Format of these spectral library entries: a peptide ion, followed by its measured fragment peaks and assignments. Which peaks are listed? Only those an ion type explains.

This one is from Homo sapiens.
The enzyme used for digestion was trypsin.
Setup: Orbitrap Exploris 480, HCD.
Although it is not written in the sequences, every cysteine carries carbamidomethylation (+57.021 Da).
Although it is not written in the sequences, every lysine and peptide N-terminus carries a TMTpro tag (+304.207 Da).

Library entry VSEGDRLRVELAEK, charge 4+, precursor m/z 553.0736
281.679 112 y2-18(2+)
305.214 472 whole tag
376.288 96 a1
404.282 391 b1
406.568 183 b8(3+)
451.319 899 y1
473.299 270 y9(3+)
474.757 107 b6(2+)
482.605 311 b10(3+)
491.313 163 b2
530.646 401 y11(3+)
562.350 129 y2-18
580.361 582 y2
586.992 194 b13(3+)
600.835 185 b8-17(2+)
620.356 409 b3
650.369 338 b9-17(2+)
651.399 468 y3
714.890 999 b10-17(2+)
723.402 128 b10(2+)
764.481 202 y4
771.432 336 b11-17(2+)
792.404 370 b5
806.951 252 b12-17(2+)
871.470 105 b13-17(2+)
871.971 125 b13-17(2+) 13C
879.985 185 b13(2+)
894.990 273 y13-17(2+)
Confidence: 0.99

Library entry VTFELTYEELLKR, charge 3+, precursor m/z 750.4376
120.081 694 imm F
136.075 660 imm Y
158.092 112 y1-17
175.119 999 y1
221.128 107 int. TF-28
249.123 216 int. TF
259.092 97 int. EE
305.214 885 whole tag
376.287 452 a1
378.165 113 int. TFE
404.282 976 b1
417.297 143 y4(2+)
481.819 197 y5(2+)
505.330 341 b2
590.392 196 y2-17
607.421 163 y2
652.398 278 b3
703.476 148 y3-17
720.503 107 y3
734.938 129 y9(2+)
753.447 80 a4
781.440 781 b4
816.559 94 y4-17
833.587 209 y4
872.992 104 y11(2+)
873.494 158 y11(2+) 13C
894.524 416 b5
923.516 429 y12(2+)
962.629 235 y5
977.563 226 b6-18
995.573 233 b6
1091.677 304 y6
1237.713 85 y7-17
1254.738 480 y7
1287.676 134 b8
1355.784 638 y8
1416.720 115 b9
1417.725 122 b9 13C
1468.868 460 y9
1597.918 225 y10
1744.982 197 y11
1846.020 287 y12
Confidence: 0.99

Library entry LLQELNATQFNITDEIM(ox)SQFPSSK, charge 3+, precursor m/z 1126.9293
120.081 210 imm F
197.128 58 int. IT-18
199.071 27 int. TD-18
215.139 34 int. IT
217.081 32 int. TD
228.134 54 int. LN
230.114 27 int. TQ
245.077 36 int. DE
262.119 36 int. FN
276.134 29 int. QF
305.214 180 whole tag
345.123 28 int. M(ox)SQ-18
346.123 45 int. TDE
361.722 29 y4(2+)
363.134 28 int. M(ox)SQ
390.303 46 a1
418.297 121 b1
444.207 31 int. NITD
451.319 304 y1
459.208 32 int. ITDE
531.382 131 b2
538.351 112 y2
625.383 103 y3
659.440 138 b3
704.427 44 y4-18
722.436 999 y4
788.483 281 b4
845.416 27 y12(2+)
869.503 340 y5
901.566 208 b5
980.532 33 y6-17
997.564 61 y6
1015.611 144 b6
1084.597 75 y7
1086.650 173 b7
1169.686 26 b8-18
1170.672 28 b8-17
1187.696 141 b8
1297.745 29 b9-18
1315.750 81 b9
1344.710 31 y9
1462.824 30 b10
1689.945 28 b12
Confidence: 0.99

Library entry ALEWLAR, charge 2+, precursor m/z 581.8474
112.087 75 imm R-17
157.108 63 y1-18
158.092 228 y1-17
159.091 466 imm W
175.119 999 y1
229.129 160 y2-17
246.156 77 y2
305.214 202 whole tag
342.212 87 y3-17
348.256 63 a1
359.240 63 y3
376.250 219 b1
411.200 37 int. LEW-18
429.212 88 int. LEW
489.335 162 b2
528.290 72 y4-17
542.295 36 int. LEWL
545.318 581 y4
590.383 99 a3
618.377 689 b3
674.360 61 y5
776.462 76 a4
787.443 98 y6
804.456 520 b4
917.538 134 b5
Confidence: 0.99